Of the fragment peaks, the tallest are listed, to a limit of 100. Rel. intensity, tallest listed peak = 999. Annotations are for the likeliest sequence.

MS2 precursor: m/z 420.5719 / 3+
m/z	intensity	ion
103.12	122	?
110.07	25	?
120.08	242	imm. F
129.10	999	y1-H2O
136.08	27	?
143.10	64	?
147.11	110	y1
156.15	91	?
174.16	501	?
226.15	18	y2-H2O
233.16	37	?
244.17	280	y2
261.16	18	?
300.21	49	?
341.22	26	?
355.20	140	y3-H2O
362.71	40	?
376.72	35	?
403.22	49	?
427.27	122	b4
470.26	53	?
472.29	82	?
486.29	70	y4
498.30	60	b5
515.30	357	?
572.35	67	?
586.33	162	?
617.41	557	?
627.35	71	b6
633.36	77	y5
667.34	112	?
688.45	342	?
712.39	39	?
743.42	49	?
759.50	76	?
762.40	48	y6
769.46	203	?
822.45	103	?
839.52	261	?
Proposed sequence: KLNAAEFIEPK
How sure: confident
Calculated monoisotopic mass: 1258.6921 Da
Precursor mass error: +1.4 ppm
Share of listed intensity explained: 39%
Precursor neutral mass: 1258.694 Da
Order not fixed by the main ion series: K1-A4, I8-E9

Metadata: The proteins underwent trypsin digestion.